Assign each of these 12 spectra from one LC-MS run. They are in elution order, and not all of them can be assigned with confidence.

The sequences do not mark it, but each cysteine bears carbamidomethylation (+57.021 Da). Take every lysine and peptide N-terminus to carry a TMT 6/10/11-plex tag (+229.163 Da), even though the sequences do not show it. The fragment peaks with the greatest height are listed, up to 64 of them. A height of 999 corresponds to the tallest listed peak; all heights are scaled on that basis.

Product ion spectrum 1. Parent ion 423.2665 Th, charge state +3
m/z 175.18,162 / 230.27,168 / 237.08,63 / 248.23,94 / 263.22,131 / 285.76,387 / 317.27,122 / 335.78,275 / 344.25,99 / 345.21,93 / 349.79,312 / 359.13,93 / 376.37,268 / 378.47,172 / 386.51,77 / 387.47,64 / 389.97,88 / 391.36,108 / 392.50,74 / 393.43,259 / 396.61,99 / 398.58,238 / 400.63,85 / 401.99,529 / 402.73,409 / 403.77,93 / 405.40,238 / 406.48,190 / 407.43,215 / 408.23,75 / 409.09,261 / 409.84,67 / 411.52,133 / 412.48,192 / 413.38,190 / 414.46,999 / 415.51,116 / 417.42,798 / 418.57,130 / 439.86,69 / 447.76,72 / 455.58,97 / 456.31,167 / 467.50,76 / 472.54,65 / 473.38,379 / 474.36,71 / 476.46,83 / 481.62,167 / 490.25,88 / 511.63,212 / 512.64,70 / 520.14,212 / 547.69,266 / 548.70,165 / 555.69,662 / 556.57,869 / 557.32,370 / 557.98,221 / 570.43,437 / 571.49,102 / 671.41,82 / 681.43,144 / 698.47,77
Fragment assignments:
y1: 376.37
b3^2 or y3^2: 285.76
y4^2 or b4^2: 349.79
y5^2 or b5^2: 398.58
b2-NH3 or y2-NH3: 456.31
y2 or b2: 473.38
y3 or b3: 570.43
parent-H2O^3: 417.42
Peptide: RSPQPPK
Estimated probability: 99%
Intensity explained: 22% | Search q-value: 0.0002 | Order taken from the database: R1-P6

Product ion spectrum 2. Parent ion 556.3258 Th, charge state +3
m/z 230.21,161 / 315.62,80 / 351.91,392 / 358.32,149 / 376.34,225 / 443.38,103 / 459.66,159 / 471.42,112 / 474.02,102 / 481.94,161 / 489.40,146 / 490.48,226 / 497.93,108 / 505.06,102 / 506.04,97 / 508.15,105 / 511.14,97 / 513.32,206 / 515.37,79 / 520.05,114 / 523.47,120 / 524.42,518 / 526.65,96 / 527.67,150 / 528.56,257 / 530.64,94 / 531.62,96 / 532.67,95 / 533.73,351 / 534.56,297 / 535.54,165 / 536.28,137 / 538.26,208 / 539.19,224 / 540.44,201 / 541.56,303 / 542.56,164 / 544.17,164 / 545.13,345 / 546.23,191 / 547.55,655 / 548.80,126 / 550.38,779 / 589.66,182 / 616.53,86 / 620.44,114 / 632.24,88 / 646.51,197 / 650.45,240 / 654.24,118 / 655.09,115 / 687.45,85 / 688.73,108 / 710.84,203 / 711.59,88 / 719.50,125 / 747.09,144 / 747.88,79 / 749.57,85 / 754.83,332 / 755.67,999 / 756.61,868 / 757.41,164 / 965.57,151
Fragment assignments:
y1: 376.34
y2: 489.40
y3: 620.44
y4: 749.57
y6: 965.57
b2^2: 351.91
b5^2: 524.42
b7^2: 646.51
b5-H2O^2: 515.37
parent-H2O^3: 550.38
Peptide: KDSEEMLK
Estimated probability: 98%
Intensity explained: 20% | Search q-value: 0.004 | Order taken from the database: K1-D2, S3-E4

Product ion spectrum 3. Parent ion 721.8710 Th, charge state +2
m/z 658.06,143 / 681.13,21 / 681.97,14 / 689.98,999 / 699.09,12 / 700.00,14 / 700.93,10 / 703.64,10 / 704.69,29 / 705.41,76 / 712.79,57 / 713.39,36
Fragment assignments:
parent-H2O^2: 712.79
Peptide: SEM[Oxidation]NVNM[Oxidation]K
Estimated probability: 60%

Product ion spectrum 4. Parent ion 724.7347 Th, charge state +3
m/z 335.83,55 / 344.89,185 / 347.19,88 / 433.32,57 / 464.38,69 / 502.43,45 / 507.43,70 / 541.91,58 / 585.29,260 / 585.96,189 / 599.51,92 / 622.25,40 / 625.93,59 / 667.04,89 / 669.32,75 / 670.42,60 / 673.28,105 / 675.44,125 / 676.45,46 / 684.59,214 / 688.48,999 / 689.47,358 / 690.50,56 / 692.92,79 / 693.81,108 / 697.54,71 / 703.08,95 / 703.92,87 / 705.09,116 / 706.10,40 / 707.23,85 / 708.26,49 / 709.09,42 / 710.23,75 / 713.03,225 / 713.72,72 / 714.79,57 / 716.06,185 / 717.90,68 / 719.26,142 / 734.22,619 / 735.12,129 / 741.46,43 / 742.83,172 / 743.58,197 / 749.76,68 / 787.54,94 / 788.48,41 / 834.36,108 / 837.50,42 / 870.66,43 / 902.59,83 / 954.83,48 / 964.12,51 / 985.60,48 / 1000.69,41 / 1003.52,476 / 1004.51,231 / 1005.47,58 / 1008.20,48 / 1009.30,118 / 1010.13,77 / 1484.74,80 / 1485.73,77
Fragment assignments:
y2: 433.32
y5: 688.48
y5^2: 344.89
y10^2: 585.29
b7: 902.59
b8: 1003.52
b10^2: 599.51
b13: 1484.74
b13^2: 742.83
b8-H2O: 985.60
b9-H2O^2: 541.91
b13-H2O^2: 734.22
b12-H2O^2 or y12-H2O^2: 684.59
y12^2 or b12^2: 693.81
y6 or b6: 787.54
y5 iso1: 689.47
b8 iso1: 1004.51
b13 iso1: 1485.73
Peptide: NLATSADTPPSTVPGTGK
Estimated probability: 90%
Intensity explained: 53% | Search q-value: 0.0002 | Order taken from the database: N1-D7, S11-V13, P14-T16, G17-K18

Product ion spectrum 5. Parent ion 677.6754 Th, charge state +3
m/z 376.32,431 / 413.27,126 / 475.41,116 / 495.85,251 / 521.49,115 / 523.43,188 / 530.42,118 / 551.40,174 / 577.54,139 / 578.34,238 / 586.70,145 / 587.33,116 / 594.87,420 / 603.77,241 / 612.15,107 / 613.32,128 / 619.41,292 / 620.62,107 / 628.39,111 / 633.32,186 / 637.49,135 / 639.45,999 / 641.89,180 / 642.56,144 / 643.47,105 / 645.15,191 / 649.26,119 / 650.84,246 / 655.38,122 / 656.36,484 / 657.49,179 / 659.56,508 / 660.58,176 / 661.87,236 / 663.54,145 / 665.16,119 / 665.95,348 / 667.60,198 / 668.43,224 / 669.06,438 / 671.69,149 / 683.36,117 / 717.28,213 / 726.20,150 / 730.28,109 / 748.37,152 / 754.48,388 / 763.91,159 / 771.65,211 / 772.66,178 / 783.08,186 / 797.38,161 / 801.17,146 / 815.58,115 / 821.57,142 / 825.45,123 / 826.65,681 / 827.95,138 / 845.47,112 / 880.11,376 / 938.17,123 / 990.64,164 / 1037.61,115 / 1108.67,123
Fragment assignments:
y1: 376.32
y2: 523.43
y3: 683.36
y4: 754.48
y5: 825.45
y7^2: 521.49
b6: 990.64
b6^2: 495.85
b9^2: 639.45
b8-H2O^2: 594.87
b10-H2O^2: 665.95
Peptide: EIEEFLSEAACM[Oxidation]K
Estimated probability: 99%
Intensity explained: 26% | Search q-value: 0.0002 | Order taken from the database: E1-L6, S7-E8

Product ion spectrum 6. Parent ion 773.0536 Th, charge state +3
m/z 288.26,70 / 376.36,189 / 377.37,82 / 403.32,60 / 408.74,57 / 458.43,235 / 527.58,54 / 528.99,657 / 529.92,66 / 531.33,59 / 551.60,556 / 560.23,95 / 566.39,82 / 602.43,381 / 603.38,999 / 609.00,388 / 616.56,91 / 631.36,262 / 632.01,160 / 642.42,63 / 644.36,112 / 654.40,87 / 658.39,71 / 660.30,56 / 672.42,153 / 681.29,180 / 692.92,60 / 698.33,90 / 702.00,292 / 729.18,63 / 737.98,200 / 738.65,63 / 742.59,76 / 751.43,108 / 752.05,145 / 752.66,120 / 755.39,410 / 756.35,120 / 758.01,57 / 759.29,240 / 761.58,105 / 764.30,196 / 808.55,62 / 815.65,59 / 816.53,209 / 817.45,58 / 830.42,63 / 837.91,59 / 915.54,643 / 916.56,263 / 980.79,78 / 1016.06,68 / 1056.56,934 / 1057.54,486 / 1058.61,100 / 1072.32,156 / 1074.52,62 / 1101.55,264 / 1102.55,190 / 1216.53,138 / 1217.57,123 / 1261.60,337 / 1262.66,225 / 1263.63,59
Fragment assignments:
y2: 288.26
y3: 403.32
y4: 531.33
y5: 644.36
y6: 759.29
y7: 830.42
y9: 1056.56
y9^2: 528.99
y10: 1216.53
y10^2: 609.00
y11^2: 702.00
y12^2: 751.43
b5: 816.53
b5^2: 408.74
b6: 915.54
b6^2: 458.43
b7: 1101.55
b8: 1261.60
b8^2: 631.36
b16^2: 1072.32
y11-H2O^2: 692.92
b5 iso1: 817.45
b6 iso1: 916.56
y9 iso1: 1057.54
b7 iso1: 1102.55
y10 iso1: 1217.57
b8 iso1: 1262.66
Peptide: CLIAEVWCPEADLQDLR
Estimated probability: 99%
Intensity explained: 55% | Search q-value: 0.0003 | Order taken from the database: C1-E5, P9-E10

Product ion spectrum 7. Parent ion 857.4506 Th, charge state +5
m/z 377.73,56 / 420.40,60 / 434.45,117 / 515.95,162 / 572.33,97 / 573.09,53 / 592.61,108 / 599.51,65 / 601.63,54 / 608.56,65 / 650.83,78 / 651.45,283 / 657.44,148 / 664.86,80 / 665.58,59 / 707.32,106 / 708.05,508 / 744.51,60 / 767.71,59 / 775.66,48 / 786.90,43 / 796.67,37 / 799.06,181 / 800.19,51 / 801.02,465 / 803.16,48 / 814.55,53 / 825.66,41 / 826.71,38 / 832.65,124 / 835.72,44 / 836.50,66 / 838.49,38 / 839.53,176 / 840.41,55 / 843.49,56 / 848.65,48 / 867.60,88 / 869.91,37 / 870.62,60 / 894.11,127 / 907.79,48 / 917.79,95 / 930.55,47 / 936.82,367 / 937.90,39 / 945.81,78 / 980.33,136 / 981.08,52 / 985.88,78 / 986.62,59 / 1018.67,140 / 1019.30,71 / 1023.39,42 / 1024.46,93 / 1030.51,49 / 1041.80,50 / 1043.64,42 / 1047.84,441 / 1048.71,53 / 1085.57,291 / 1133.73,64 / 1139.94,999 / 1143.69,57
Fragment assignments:
y19^3: 799.06
y20^3: 832.65
y22^3: 894.11
y23^3: 917.79
y24^3: 936.82
y25^3: 980.33
y26^3: 1018.67
y27^3: 1047.84
y28^3: 1085.57
y29^3: 1139.94
b4: 657.44
b6: 867.60
b6^2: 434.45
b7: 1030.51
b7^2: 515.95
b8: 1143.69
b8^2: 572.33
y5-NH3 or a6: 839.53
Peptide: VVDNPIYLSDMGAALTGAESHELQDVLEETNIPKR
Estimated probability: 90%
Intensity explained: 50% | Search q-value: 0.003 | Order taken from the database: V1-N4, P5-I6, A14-L15, G17-R35

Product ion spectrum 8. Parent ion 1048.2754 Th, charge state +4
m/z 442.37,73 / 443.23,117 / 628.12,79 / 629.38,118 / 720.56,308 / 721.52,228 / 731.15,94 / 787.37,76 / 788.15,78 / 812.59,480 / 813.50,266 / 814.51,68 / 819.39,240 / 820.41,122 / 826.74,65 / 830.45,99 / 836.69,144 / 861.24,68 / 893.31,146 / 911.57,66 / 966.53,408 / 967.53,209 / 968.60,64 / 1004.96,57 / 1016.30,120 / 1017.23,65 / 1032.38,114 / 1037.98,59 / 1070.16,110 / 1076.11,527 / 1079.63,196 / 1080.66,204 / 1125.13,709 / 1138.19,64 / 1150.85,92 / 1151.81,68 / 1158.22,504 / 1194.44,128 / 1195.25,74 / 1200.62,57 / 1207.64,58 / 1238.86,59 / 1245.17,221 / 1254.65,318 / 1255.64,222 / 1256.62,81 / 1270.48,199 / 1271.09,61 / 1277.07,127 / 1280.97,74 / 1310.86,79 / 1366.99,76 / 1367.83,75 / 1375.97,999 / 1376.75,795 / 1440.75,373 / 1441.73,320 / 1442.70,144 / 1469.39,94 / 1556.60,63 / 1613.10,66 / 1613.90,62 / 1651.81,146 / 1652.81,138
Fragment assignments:
y6: 720.56
y7: 819.39
y8: 966.53
y9: 1079.63
y23^2: 1270.48
y25^2: 1375.97
b2: 442.37
b5: 812.59
b9: 1254.65
b10: 1440.75
b12: 1651.81
b19^2: 1194.44
b26^2: 1556.60
b27^2: 1613.10
b5 iso1: 813.50
y7 iso1: 820.41
y8 iso1: 967.53
b9 iso1: 1255.64
b10 iso1: 1441.73
b12 iso1: 1652.81
Peptide: VLPCIPSEEWPNPPTLQEAGLSHTEVLFVQDLTDE
Estimated probability: 90%
Intensity explained: 45% | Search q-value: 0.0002 | Order taken from the database: V1-L2, P3-I5, P6-E9, P11-N12, P13-A19, G20-V26, Q30-E35

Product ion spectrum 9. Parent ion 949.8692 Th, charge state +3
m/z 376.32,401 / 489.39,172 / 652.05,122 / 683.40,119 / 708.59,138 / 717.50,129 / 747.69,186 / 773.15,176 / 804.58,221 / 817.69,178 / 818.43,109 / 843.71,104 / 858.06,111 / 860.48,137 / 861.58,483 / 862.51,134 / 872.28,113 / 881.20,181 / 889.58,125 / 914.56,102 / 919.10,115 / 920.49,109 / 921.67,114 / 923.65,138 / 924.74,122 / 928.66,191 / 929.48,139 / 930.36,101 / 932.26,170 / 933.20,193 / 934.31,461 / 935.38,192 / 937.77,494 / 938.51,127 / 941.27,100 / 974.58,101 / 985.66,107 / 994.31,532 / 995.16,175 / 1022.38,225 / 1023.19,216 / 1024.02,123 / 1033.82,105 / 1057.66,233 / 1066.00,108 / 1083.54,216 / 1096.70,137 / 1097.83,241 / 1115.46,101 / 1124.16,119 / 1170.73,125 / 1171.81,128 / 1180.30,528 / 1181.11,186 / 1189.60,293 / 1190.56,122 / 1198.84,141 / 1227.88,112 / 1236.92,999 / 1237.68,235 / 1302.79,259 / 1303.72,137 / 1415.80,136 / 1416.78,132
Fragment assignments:
y1: 376.32
y2: 489.39
y4: 717.50
y5: 804.58
y6: 861.58
y7: 974.58
b6: 889.58
b9: 1189.60
b10: 1302.79
b11: 1415.80
b12^2: 773.15
b14^2: 881.20
b15^2: 937.77
b16^2: 994.31
b20^2: 1180.30
b21^2: 1236.92
b15-H2O^2: 928.66
b21-H2O^2: 1227.88
y6 iso1: 862.51
b9 iso1: 1190.56
b11 iso1: 1416.78
Peptide: TETTNINSVIIETDIIGSDLLK
Estimated probability: 99%
Intensity explained: 47% | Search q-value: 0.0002 | Order taken from the database: T1-I6, N7-V9, T13-D14, D19-L20

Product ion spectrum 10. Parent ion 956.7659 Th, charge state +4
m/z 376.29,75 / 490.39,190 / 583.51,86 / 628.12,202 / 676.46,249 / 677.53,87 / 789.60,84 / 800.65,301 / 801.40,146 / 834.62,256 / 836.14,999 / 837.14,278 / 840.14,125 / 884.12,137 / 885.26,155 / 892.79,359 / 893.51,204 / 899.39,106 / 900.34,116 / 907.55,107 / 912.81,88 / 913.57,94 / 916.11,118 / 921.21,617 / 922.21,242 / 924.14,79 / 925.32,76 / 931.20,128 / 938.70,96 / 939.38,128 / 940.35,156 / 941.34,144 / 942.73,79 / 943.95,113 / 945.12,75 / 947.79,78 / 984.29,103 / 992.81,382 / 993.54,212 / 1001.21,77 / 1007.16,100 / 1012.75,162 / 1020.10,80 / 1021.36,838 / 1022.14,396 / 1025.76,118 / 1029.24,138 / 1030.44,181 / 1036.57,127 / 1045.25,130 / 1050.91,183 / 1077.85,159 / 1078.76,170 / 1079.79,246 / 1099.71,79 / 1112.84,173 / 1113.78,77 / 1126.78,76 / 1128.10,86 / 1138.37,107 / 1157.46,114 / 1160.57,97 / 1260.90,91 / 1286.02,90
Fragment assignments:
y1: 376.29
y2: 490.39
y3: 676.46
y4: 789.60
y12^2: 834.62
y13^2: 885.26
y16^2: 992.81
y17^2: 1021.36
y18^2: 1077.85
y22^2: 1286.02
b8: 1025.76
b9: 1126.78
b14^2: 800.65
b15^2: 836.14
b16^2: 892.79
b17^2: 921.21
b19^2: 993.54
b23^2: 1157.46
y3 iso1: 677.53
Peptide: VILNAATLTGAMDVALGSGATGVFTNSSWLWNK
Estimated probability: 90%
Intensity explained: 47% | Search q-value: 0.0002 | Order taken from the database: V1-L8, G10-A11, M12-V14, S18-G19, G22-V23, F24-W29

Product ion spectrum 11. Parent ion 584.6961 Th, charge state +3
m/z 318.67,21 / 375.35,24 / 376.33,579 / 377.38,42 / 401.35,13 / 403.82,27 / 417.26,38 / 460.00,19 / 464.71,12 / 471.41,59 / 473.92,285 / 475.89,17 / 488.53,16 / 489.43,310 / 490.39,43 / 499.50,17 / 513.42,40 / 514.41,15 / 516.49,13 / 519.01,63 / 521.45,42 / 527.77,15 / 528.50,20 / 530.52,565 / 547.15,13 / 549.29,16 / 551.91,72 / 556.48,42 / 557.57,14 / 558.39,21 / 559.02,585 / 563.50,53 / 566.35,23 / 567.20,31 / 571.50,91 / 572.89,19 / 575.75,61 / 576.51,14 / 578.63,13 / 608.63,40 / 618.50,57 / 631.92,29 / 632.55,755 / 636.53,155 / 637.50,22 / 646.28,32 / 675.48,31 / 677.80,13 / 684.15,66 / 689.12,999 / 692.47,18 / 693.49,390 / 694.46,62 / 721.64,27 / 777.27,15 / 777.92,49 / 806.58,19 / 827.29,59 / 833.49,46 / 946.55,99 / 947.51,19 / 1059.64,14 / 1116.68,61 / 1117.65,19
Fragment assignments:
y1: 376.33
y2: 489.43
y3: 636.53
y4: 693.49
y5: 806.58
y5^2: 403.82
b5: 833.49
b5^2: 417.26
b6: 946.55
b6^2: 473.92
b7: 1059.64
b7^2: 530.52
b8: 1116.68
b8^2: 559.02
b9^2: 632.55
b10^2: 689.12
y2-H2O: 471.41
y3-H2O: 618.50
y4-H2O: 675.48
b7-H2O^2: 521.45
y1 iso1: 377.38
y2 iso1: 490.39
y3 iso1: 637.50
y4 iso1: 694.46
b6 iso1: 947.51
b8 iso1: 1117.65
Peptide: TILEM[Oxidation]LLGFLK
Estimated probability: 99%
Intensity explained: 82% | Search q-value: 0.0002 | Order taken from the database: T1-M5

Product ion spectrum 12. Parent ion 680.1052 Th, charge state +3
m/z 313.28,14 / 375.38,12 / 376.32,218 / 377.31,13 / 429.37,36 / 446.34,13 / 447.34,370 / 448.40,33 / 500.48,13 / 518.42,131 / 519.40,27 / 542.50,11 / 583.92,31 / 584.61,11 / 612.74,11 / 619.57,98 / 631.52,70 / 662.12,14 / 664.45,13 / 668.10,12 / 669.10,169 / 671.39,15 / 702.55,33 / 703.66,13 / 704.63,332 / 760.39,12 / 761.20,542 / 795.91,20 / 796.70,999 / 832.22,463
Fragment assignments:
y1: 376.32
y2: 447.34
y3: 518.42
y4: 631.52
y5: 702.55
b9^2: 583.92
b10^2: 619.57
b11^2: 669.10
b12^2: 704.63
b13^2: 761.20
b14^2: 796.70
b15^2: 832.22
y2-H2O: 429.37
y1 iso1: 377.31
y2 iso1: 448.40
y5 iso1: 703.66
Peptide: AGIIQVLLEAVAIAAK
Estimated probability: 90%
Intensity explained: 95% | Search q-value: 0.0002 | Order taken from the database: A1-E9

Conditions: The sample analysed here came from Homo sapiens. The protein sample was treated with trypsin for digestion. Which instrument and fragmentation? Orbitrap Fusion Lumos and CID. Expect fragment mass errors of up to 0.5 m/z.